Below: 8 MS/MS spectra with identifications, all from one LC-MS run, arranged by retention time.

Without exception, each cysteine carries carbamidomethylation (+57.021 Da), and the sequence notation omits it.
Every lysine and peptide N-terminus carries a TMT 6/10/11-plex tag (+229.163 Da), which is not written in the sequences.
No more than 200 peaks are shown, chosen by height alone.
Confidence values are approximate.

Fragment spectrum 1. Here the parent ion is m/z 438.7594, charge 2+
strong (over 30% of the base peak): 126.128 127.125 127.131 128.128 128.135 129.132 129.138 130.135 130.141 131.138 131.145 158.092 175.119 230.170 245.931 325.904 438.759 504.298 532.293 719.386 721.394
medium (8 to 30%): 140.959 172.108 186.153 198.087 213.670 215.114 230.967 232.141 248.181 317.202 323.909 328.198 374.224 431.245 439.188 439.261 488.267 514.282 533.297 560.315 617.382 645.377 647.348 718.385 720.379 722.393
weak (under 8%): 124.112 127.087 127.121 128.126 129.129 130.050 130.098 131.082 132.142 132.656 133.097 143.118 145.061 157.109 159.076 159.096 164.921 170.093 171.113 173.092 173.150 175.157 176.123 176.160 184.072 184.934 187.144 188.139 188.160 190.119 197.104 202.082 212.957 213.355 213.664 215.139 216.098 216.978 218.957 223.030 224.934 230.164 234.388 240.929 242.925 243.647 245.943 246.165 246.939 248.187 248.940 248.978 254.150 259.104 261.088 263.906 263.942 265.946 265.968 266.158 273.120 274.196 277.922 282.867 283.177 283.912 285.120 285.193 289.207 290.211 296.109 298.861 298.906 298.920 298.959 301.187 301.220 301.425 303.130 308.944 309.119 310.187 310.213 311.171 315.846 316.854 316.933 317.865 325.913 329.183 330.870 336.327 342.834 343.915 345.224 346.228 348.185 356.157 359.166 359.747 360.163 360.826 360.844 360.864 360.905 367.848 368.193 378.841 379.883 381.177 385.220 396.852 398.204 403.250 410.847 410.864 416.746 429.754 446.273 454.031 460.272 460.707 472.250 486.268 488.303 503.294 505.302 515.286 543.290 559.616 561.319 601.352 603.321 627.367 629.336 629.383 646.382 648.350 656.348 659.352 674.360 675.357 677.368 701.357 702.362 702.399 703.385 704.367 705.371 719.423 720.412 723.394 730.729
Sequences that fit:
1. SGGTLGR: firm
Molecular formula: C33[13C]4H66N11[15N]O12
Precursor mass error: +1.7 ppm
Explained intensity: 64%
Residues whose order the peaks leave open: none
Peak labels: y1 = 175.119, y2 = 232.141, y3 = 345.224, y4 = 446.273, y5 = 503.294, y6 = 560.315, b1 = 317.202, b2 = 374.224, b3 = 431.245, b4 = 532.293, b5 = 645.377, b6 = 702.399, y1-H2O = 157.109, y1-NH3 = 158.092, y2-NH3 = 215.114, y3-NH3 = 328.198, y5-NH3 = 486.268, y6-NH3 = 543.290, b4-H2O = 514.282, b5-H2O = 627.367, a1 = 289.207, a3 = 403.250, a4 = 504.298, a5 = 617.382, precursor-H2O++ = 429.754, precursor++ = 438.759, int GGT-H2O = 198.087, int GGT = 216.098, int GGTL = 329.183, whole tag = 230.170, tag reporter = 126.128, tag reporter = 127.121, tag reporter = 127.125, tag reporter = 127.131, tag reporter = 128.126, tag reporter = 128.128, tag reporter = 128.135, tag reporter = 129.129, tag reporter = 129.132, tag reporter = 129.138, tag reporter = 130.135, tag reporter = 130.141, tag reporter = 131.138, tag reporter = 131.145, tag reporter 13C = 132.142, y1-NH3 13C = 159.096, y1 13C = 176.123, a1 13C = 290.211, y3 13C = 346.228, precursor++ 13C = 439.261, a4 13C = 505.302, b4-H2O 13C = 515.286, b4 13C = 533.297, y6 13C = 561.319, b5 13C = 646.382

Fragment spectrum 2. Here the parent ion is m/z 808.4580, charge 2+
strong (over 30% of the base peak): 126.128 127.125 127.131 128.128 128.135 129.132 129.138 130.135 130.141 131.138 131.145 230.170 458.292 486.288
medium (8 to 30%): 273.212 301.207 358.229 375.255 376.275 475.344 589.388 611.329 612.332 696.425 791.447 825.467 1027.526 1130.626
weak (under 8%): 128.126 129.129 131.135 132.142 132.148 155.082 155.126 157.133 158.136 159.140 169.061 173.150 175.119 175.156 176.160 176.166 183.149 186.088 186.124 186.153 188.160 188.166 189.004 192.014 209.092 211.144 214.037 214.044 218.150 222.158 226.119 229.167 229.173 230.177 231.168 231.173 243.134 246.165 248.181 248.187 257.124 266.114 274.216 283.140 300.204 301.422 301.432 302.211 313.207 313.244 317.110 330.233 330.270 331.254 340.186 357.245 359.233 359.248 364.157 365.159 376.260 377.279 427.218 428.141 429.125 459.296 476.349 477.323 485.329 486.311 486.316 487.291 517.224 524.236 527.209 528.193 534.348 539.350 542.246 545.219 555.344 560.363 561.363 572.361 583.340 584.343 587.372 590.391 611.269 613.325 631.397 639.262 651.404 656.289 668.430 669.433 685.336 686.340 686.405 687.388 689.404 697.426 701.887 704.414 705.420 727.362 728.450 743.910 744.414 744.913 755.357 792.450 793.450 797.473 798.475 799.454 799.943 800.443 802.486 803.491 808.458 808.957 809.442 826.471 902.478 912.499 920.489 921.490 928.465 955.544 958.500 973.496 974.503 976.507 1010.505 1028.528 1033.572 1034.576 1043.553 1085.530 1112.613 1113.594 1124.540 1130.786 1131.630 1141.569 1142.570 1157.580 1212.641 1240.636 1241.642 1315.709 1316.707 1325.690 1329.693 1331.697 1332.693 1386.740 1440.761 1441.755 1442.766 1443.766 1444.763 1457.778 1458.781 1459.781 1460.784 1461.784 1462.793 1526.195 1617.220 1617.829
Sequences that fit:
1. AGQPLESDNVK: firm
Molecular formula: C64[13C]8H120N16[15N]2O23
Precursor mass error: +2.0 ppm
Explained intensity: 85%
Residues whose order the peaks leave open: none
Peak labels: y1 = 376.275, y2 = 475.344, y3 = 589.388, y4 = 704.414, y5 = 791.447, y6 = 920.489, y7 = 1033.572, y8 = 1130.626, y10 = 1315.709, b1 = 301.207, b2 = 358.229, b3 = 486.288, b4 = 583.340, b5 = 696.425, b6 = 825.467, b7 = 912.499, b8 = 1027.526, b9 = 1141.569, b10 = 1240.636, y1-NH3 = 359.248, y3-NH3 = 572.361, y4-H2O = 686.405, y4-NH3 = 687.388, y6-H2O = 902.478, y8-H2O = 1112.613, y8-NH3 = 1113.594, b8-NH3 = 1010.505, b9-NH3 = 1124.540, a1 = 273.212, a2 = 330.233, a3 = 458.292, a4 = 555.344, a5 = 668.430, a6 = 797.473, a10 = 1212.641, precursor-H2O++ = 799.454, precursor-NH3++ = 799.943, precursor++ = 808.458, int PL-CO = 183.149, int GQ = 186.088, int PL = 211.144, int QP = 226.119, int LE = 243.134, int GQP = 283.140, int SDN = 317.110, int PLE = 340.186, int PLES = 427.218, int PLESD = 542.246, int PLESDN = 656.289, whole tag = 230.170, tag reporter = 126.128, tag reporter = 127.125, tag reporter = 127.131, tag reporter = 128.126, tag reporter = 128.128, tag reporter = 128.135, tag reporter = 129.129, tag reporter = 129.132, tag reporter = 129.138, tag reporter = 130.135, tag reporter = 130.141, tag reporter = 131.135, tag reporter = 131.138, tag reporter = 131.145, tag reporter 13C = 132.142, tag reporter 13C = 132.148, whole tag 13C = 231.173, a1 13C = 274.216, b1 13C = 302.211, b2 13C = 359.233, y1 13C = 377.279, a3 13C = 459.296, y2 13C = 476.349, b3 13C = 487.291, b4 13C = 584.343, y3 13C = 590.391, a5 13C = 669.433, b5 13C = 697.426, y4 13C = 705.420, y5 13C = 792.450, y5 13C2 = 793.450, a6 13C = 798.475, precursor-NH3++ 13C = 800.443, precursor++ 13C = 808.957, b6 13C = 826.471, y6 13C = 921.490, b8 13C = 1028.528, y7 13C = 1034.576, y8 13C = 1131.630, b9 13C = 1142.570, b10 13C = 1241.642, y10 13C = 1316.707

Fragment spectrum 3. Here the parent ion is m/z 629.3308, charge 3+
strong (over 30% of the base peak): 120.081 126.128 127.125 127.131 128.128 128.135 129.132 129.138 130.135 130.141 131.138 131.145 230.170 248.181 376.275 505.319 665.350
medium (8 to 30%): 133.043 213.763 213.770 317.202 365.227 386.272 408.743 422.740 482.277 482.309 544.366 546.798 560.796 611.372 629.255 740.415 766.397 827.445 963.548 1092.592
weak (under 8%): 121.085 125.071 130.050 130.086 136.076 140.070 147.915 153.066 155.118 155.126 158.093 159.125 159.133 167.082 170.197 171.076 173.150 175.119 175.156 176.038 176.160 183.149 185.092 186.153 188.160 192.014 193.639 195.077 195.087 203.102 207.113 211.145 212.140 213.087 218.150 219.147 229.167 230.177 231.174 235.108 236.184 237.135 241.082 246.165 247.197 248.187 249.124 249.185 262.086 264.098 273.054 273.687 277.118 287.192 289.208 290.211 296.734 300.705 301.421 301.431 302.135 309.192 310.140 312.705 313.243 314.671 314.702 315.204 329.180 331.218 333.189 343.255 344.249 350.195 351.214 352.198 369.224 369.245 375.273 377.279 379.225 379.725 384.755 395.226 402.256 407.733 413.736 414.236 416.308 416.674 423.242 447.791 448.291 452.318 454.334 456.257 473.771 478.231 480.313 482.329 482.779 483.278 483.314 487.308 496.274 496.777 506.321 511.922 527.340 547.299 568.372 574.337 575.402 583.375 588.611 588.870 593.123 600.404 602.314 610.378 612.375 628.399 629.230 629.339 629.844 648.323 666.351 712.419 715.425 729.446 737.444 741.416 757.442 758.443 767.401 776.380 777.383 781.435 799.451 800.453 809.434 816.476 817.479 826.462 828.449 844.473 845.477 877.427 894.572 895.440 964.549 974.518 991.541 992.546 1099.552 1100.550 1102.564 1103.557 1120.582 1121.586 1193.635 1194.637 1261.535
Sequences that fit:
1. RIEESFETCEK: firm
Molecular formula: C75[13C]8H134N18[15N]2O27S
Precursor mass error: +2.6 ppm
Explained intensity: 76%
Residues whose order the peaks leave open: I2-E3
Peak labels: y1 = 376.275, y2 = 505.319, y3 = 665.350, y4 = 766.397, y5 = 895.440, b1 = 386.272, b1++ = 193.639, b3++ = 314.702, b4 = 757.442, b4++ = 379.225, b5 = 844.473, b5++ = 422.740, b6 = 991.541, b6++ = 496.274, b7 = 1120.582, b7++ = 560.796, y2-H2O = 487.308, y3-NH3 = 648.323, y5-H2O = 877.427, b2-NH3 = 482.329, b3-NH3 = 611.372, b4-NH3 = 740.415, b5-H2O = 826.462, b5-NH3 = 827.445, b5-H2O++ = 413.736, b6-NH3 = 974.518, b7-H2O = 1102.564, b7-NH3 = 1103.557, b8-H2O++ = 602.314, a3 = 600.404, a4 = 729.446, a5 = 816.476, a6 = 963.548, a7 = 1092.592, int SF-CO = 207.113, int SF = 235.108, int FE-CO = 249.124, int TC = 262.086, int FE = 277.118, immonium F = 120.081, immonium C(cam) = 133.043, whole tag = 230.170, tag reporter = 126.128, tag reporter = 127.125, tag reporter = 127.131, tag reporter = 128.128, tag reporter = 128.135, tag reporter = 129.132, tag reporter = 129.138, tag reporter = 130.135, tag reporter = 130.141, tag reporter = 131.138, tag reporter = 131.145, immonium F 13C = 121.085, whole tag 13C = 231.174, b3++ 13C = 315.204, y1 13C = 377.279, b4++ 13C = 379.725, b5-H2O++ 13C = 414.236, b5++ 13C = 423.242, b6++ 13C = 496.777, y2 13C = 506.321, b3-NH3 13C = 612.375, y3 13C = 666.351, b4-NH3 13C = 741.416, b4 13C = 758.443, y4 13C = 767.401, a5 13C = 817.479, b5-NH3 13C = 828.449, b5 13C = 845.477, a6 13C = 964.549, b6 13C = 992.546, b7 13C = 1121.586

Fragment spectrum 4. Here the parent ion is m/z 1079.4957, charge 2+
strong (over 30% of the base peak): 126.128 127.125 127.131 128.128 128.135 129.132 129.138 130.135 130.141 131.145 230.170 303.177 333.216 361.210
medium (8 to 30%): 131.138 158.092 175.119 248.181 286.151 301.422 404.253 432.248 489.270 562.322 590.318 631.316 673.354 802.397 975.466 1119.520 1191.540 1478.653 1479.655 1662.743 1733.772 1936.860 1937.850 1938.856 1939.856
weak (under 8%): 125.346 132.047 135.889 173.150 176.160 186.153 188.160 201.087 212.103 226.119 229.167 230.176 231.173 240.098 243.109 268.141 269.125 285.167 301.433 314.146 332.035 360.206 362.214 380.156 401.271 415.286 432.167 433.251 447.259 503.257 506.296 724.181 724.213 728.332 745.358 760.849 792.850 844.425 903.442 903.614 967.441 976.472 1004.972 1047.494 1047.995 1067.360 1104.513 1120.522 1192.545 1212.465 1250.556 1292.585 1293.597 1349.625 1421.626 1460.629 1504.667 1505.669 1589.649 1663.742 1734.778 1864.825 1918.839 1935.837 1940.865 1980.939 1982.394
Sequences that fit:
1. MAGTM[Oxidation]ETSEMVNGAAEQR: firm
Molecular formula: C82[13C]4H145N24[15N]O33S3
Precursor mass error: +3.0 ppm
Explained intensity: 82%
Residues whose order the peaks leave open: G13-A14, A15-E16
Peak labels: y1 = 175.119, y2 = 303.177, y4 = 503.257, y6 = 631.316, y7 = 745.358, y8 = 844.425, y9 = 975.466, y10 = 1104.513, y11 = 1191.540, y12 = 1292.585, y13 = 1421.626, b1 = 361.210, b2 = 432.248, b3 = 489.270, b4 = 590.318, b7 = 967.441, y1-NH3 = 158.092, y2-H2O = 285.167, y2-NH3 = 286.151, y7-NH3 = 728.332, y14-CH4SO = 1504.667, y16-CH4SO = 1662.743, y17-CH4SO = 1733.772, b5-CH4SO = 673.354, b6-CH4SO = 802.397, b7-CH4SO = 903.442, b9-CH4SO = 1119.520, b10-CH4SO = 1250.556, b11-CH4SO = 1349.625, a1 = 333.216, a2 = 404.253, a4 = 562.322, precursor-CH4SO++ = 1047.494, int AE = 201.087, int NGA = 243.109, int NGAA = 314.146, whole tag = 230.170, tag reporter = 126.128, tag reporter = 127.125, tag reporter = 127.131, tag reporter = 128.128, tag reporter = 128.135, tag reporter = 129.132, tag reporter = 129.138, tag reporter = 130.135, tag reporter = 130.141, tag reporter = 131.138, tag reporter = 131.145, whole tag 13C = 231.173, b1 13C = 362.214, b2 13C = 433.251, y9 13C = 976.472, precursor-CH4SO++ 13C = 1047.995, b9-CH4SO 13C = 1120.522, y11 13C = 1192.545, y12 13C = 1293.597, y14-CH4SO 13C = 1505.669, y16-CH4SO 13C = 1663.742, y17-CH4SO 13C = 1734.778

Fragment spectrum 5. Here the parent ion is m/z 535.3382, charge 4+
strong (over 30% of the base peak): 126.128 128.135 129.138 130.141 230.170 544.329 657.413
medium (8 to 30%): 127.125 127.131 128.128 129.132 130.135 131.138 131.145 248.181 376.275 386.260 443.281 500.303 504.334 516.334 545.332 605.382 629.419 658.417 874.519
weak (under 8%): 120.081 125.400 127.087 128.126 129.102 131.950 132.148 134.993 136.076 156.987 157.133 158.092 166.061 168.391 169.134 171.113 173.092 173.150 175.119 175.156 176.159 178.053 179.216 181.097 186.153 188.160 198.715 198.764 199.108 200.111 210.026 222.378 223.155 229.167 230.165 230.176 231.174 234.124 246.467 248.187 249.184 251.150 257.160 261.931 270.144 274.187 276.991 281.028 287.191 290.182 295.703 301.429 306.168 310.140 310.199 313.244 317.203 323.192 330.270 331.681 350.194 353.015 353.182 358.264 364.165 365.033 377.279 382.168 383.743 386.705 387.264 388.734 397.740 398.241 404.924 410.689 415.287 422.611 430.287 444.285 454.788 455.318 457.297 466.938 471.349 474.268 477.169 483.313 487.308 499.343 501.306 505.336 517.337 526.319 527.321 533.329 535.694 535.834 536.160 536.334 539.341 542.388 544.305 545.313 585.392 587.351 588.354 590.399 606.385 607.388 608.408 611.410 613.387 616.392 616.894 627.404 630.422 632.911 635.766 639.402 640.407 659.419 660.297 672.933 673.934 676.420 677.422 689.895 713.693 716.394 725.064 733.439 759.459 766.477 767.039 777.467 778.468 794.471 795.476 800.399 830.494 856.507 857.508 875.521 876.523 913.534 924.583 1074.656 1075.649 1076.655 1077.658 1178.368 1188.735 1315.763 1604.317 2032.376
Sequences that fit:
1. GVGTLHLKPTATQK: firm
Molecular formula: C88[13C]12H171N22[15N]3O25
Precursor mass error: +2.1 ppm
Explained intensity: 81%
Residues whose order the peaks leave open: none
Peak labels: y1 = 376.275, y2 = 504.334, y3 = 605.382, y4 = 676.420, y5 = 777.467, y6 = 874.519, y7++ = 616.392, y8++ = 672.933, b1 = 287.191, b2 = 386.260, b3 = 443.281, b4 = 544.329, b5 = 657.413, b6 = 794.471, b6++ = 397.740, b8++ = 632.911, y2-NH3 = 487.308, y5-H2O = 759.459, y6-H2O = 856.507, b4-H2O = 526.319, b5-H2O = 639.402, b6-H2O++ = 388.734, a2 = 358.264, a3 = 415.287, a4 = 516.334, a5 = 629.419, a6 = 766.477, int PT-CO = 171.113, int TA = 173.092, int PT-H2O = 181.097, int PT = 199.108, int LH-CO = 223.155, int LH = 251.150, int PTA = 270.144, int KP = 455.318, int LK = 471.349, int HLK = 608.408, int KPTA = 627.404, whole tag = 230.170, tag reporter = 126.128, tag reporter = 127.125, tag reporter = 127.131, tag reporter = 128.126, tag reporter = 128.128, tag reporter = 128.135, tag reporter = 129.132, tag reporter = 129.138, tag reporter = 130.135, tag reporter = 130.141, tag reporter = 131.138, tag reporter = 131.145, tag reporter 13C = 132.148, int PT 13C = 200.111, whole tag 13C = 231.174, y1 13C = 377.279, b2 13C = 387.264, b6++ 13C = 398.241, b3 13C = 444.285, y2 13C = 505.336, a4 13C = 517.337, b4-H2O 13C = 527.321, b4 13C = 545.332, y3 13C = 606.385, y3 13C2 = 607.388, y7++ 13C = 616.894, a5 13C = 630.422, b5-H2O 13C = 640.407, b5 13C = 658.417, b5 13C2 = 659.419, y4 13C = 677.422, y5 13C = 778.468, b6 13C = 795.476, y6-H2O 13C = 857.508, y6 13C = 875.521, y6 13C2 = 876.523

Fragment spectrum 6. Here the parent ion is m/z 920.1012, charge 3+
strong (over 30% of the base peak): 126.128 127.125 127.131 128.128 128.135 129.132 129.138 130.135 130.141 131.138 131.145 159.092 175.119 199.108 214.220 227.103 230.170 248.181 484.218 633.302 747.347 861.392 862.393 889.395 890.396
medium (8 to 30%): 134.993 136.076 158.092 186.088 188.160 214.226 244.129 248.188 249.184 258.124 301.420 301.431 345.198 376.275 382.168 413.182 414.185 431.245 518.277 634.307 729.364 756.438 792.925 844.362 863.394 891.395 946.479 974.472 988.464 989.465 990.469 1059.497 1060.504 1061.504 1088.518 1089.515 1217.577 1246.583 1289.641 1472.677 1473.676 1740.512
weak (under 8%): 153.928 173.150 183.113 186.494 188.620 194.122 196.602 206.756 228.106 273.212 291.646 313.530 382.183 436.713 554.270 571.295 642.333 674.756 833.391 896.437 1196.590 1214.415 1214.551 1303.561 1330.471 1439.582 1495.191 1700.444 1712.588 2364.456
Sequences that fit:
1. SNSDNNLNAGAPEWAVCSAATSHR: firm
Molecular formula: C110[13C]4H177N36[15N]O41S
Precursor mass error: +3.3 ppm
Explained intensity: 58%
Residues whose order the peaks leave open: S1-N2, A9-W14, A20-H23
Peak labels: y1 = 175.119, y5 = 571.295, y6 = 642.333, y7 = 729.364, y8 = 889.395, y9 = 988.464, y10 = 1059.497, b2 = 431.245, b3 = 518.277, b4 = 633.302, b5 = 747.347, b6 = 861.392, b7 = 974.472, b8 = 1088.518, y1-NH3 = 158.092, y3-NH3 = 382.183, y5-NH3 = 554.270, b6-NH3 = 844.362, a6 = 833.391, a7 = 946.479, int AAT = 244.129, int PEW = 413.182, int APEW = 484.218, immonium W = 159.092, whole tag = 230.170, tag reporter = 126.128, tag reporter = 127.125, tag reporter = 127.131, tag reporter = 128.128, tag reporter = 128.135, tag reporter = 129.132, tag reporter = 129.138, tag reporter = 130.135, tag reporter = 130.141, tag reporter = 131.138, tag reporter = 131.145, int PEW 13C = 414.185, b4 13C = 634.307, b6 13C = 862.393, b6 13C2 = 863.394, b8 13C = 1089.515

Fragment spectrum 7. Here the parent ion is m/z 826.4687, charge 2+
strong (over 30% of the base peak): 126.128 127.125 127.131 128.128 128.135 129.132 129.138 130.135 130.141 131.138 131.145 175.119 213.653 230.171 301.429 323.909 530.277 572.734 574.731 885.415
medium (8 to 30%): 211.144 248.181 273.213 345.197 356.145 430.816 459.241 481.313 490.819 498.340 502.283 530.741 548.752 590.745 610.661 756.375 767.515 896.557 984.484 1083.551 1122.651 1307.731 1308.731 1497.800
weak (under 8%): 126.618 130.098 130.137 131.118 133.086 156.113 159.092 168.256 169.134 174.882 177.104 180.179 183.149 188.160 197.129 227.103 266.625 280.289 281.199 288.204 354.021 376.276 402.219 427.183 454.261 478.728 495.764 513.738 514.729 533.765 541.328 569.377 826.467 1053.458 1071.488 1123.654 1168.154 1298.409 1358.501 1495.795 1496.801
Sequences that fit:
1. DGGAPEEVVAPLLR: firm
Molecular formula: C70[13C]4H123N18[15N]O23
Precursor mass error: +5.1 ppm
Explained intensity: 64%
Residues whose order the peaks leave open: P5-E6, P11-L12
Peak labels: y1 = 175.119, y2 = 288.204, y4 = 498.340, y5 = 569.377, y7 = 767.515, y8 = 896.557, y10 = 1122.651, y13 = 1307.731, b1 = 345.197, b2 = 402.219, b3 = 459.241, b4 = 530.277, b6 = 756.375, b7 = 885.415, b8 = 984.484, b9 = 1083.551, y4-NH3 = 481.313, a4 = 502.283, precursor++ = 826.467, int PEE = 356.145, int APEE = 427.183, whole tag = 230.171, tag reporter = 126.128, tag reporter = 127.125, tag reporter = 127.131, tag reporter = 128.128, tag reporter = 128.135, tag reporter = 129.132, tag reporter = 129.138, tag reporter = 130.135, tag reporter = 130.137, tag reporter = 130.141, tag reporter = 131.138, tag reporter = 131.145, y10 13C = 1123.654, y13 13C = 1308.731

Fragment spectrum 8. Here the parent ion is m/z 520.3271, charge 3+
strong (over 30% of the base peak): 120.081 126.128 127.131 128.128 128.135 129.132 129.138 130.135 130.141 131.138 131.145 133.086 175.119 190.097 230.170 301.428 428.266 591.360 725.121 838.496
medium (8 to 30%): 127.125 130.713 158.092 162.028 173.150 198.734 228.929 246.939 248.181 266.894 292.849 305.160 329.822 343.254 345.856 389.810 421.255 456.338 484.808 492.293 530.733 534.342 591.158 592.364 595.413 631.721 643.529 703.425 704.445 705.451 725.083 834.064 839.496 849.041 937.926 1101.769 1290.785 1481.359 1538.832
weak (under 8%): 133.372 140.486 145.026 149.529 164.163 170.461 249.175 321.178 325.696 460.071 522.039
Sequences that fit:
1. LLRQDIVAVFR: firm
Molecular formula: C69[13C]4H124N19[15N]O17
Precursor mass error: +2.4 ppm
Explained intensity: 64%
Residues whose order the peaks leave open: R3-D5, V9-F10
Peak labels: y1 = 175.119, y3 = 421.255, y4 = 492.293, y5 = 591.360, y6 = 704.445, b1 = 343.254, b2 = 456.338, b5++ = 428.266, b6++ = 484.808, b7++ = 534.342, y1-NH3 = 158.092, y2-NH3 = 305.160, b3-NH3 = 595.413, b5-NH3 = 838.496, immonium F = 120.081, whole tag = 230.170, tag reporter = 126.128, tag reporter = 127.125, tag reporter = 127.131, tag reporter = 128.128, tag reporter = 128.135, tag reporter = 129.132, tag reporter = 129.138, tag reporter = 130.135, tag reporter = 130.141, tag reporter = 131.138, tag reporter = 131.145, y5 13C = 592.364, y6 13C = 705.451, b5-NH3 13C = 839.496

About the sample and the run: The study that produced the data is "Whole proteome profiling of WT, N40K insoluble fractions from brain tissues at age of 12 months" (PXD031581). Organism of origin: Mus musculus. Insoluble proteome of hippocampus from 12-month-old wild-type and N40K transgenic mice (splicing-related Alzheimer's disease model) was profiled to find protein changes in insoluble fractions. Samples were TMT-multiplexed and fractionated by basic pH reverse-phase chromatography before LC-MS/MS. Experimental condition: run type: fraction series; material: hippocampus; time: 12 months of age; extract: RIPA-insoluble fraction (8 M urea, 2% SDS); tmt mix: wild type and N40K transgenic; fraction: 32. Proteolysis was carried out with trypsin. Acquired on Q Exactive HF with HCD.